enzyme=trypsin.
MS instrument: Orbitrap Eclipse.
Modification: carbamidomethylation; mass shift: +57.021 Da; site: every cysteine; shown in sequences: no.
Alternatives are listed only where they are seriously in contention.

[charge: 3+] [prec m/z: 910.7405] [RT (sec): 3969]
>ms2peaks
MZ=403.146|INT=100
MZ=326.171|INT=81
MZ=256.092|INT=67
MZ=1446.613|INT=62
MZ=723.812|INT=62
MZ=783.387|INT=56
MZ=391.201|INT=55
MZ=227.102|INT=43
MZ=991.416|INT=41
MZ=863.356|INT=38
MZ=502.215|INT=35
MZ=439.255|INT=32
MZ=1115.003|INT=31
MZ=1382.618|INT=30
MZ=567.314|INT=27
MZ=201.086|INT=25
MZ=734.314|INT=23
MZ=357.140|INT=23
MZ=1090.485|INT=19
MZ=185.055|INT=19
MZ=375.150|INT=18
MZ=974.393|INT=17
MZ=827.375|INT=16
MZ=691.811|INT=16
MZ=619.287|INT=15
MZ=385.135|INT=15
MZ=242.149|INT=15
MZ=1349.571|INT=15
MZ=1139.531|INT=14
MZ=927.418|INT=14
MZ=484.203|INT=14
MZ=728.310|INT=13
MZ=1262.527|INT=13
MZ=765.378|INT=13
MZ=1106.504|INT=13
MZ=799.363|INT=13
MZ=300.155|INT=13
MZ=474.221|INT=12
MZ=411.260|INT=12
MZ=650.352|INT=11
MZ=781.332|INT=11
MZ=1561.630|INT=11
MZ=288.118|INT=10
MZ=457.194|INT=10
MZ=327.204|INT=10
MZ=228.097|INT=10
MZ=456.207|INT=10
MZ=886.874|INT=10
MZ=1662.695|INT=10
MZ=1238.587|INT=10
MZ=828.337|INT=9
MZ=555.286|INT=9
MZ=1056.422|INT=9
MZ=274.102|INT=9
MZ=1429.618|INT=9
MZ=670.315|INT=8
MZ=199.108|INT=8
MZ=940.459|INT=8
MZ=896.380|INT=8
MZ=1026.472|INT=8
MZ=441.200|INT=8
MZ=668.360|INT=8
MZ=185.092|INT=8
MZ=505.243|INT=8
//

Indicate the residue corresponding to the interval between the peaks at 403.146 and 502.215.
Peak-to-peak difference 99.069; matches valine (V), residue mass 99.068.

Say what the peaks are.
185.055 b2-H2O | 185.092 PS internal | 199.108 PE-CO internal | 201.086 AE internal | 227.102 PE internal | 242.149 IQ internal | 256.092 b3-H2O | 274.102 b3 | 288.118 SAE internal | 300.155 AEV internal | 326.171 EVP internal | 327.204 y3-CH4SO | 357.140 DPSG internal | 375.150 a4 | 385.135 b4-H2O | 391.201 y3 | 403.146 b4 | 439.255 PEVI internal | 456.207 PSGDV internal | 474.221 a5 | 484.203 b5-H2O | 502.215 b5 | 505.243 y4 | 555.286 y5-CH4SO | 567.314 PEVIQ internal | 619.287 y5 | 668.360 PEVIQT internal | 670.315 y6-CH4SO | 691.811 y13-CH4SO²⁺ | 723.812 y13²⁺ | 728.310 b7 | 734.314 y6 | 781.332 y14²⁺ | 799.363 y7-CH4SO | 827.375 b8 | 863.356 y7 | 886.874 y16-H2O²⁺ | 927.418 y8-CH4SO | 940.459 b9 | 974.393 y8-NH3 | 991.416 y8 | 1090.485 y9 | 1115.003 y20²⁺ | 1262.527 y11 | 1349.571 y12 | 1382.618 y13-CH4SO | 1446.613 y13 | 1561.630 y14 | 1662.695 y15

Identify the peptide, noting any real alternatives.
DSAEVPEVIQTDPSGDVQEDNNPM[Oxidation]K
Estimated confidence: near certain, 99%